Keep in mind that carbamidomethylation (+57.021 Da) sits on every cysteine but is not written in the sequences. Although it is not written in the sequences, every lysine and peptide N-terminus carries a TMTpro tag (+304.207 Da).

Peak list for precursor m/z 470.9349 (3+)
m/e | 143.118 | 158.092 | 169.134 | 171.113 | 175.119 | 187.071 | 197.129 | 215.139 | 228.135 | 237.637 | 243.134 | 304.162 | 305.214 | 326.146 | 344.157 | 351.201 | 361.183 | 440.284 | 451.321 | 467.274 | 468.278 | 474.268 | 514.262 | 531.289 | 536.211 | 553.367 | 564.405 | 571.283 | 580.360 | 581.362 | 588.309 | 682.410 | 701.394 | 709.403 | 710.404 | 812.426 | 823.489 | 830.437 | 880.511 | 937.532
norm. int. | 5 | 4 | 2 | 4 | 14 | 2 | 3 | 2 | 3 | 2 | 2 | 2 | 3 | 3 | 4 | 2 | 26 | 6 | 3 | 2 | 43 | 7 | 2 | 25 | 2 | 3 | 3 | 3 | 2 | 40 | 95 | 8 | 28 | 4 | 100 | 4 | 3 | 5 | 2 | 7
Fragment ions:
  175.119 y1 +R
  304.162 y2 +E
  361.183 y3 +G
  474.268 y4 +L
  237.637 y4^2+
  531.289 y5 +G
  588.309 y6 +G
  701.394 y7 +L
  351.201 y7^2+
  830.437 y8 +E
  468.278 b1 +Y
  581.362 b2 +L
  710.404 b3 +E
  823.489 b4 +L
  880.511 b5 +G
  937.532 b6 +G
  158.092 y1-17
  344.157 y3-17
  514.262 y5-17
  571.283 y6-17
  812.426 y8-18
  440.284 a1
  553.367 a2
  682.410 a3
  143.118 int(LG-28)
  171.113 int(LG)
  187.071 int(GE)
  215.139 int(LE-28)
  228.135 int(LGG)
  243.134 int(LE)
  305.214 cleaved tag
Rank 1: YLELGGLGER, probability 0.50; alternatively YIELGGLGER, probability 0.50
The sequence fits with Ile and with Leu.

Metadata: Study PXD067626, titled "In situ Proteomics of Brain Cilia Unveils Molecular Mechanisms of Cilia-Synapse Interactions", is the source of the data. Sample species: Mus musculus. Cleaved with trypsin. Peptide fragmentation: HCD.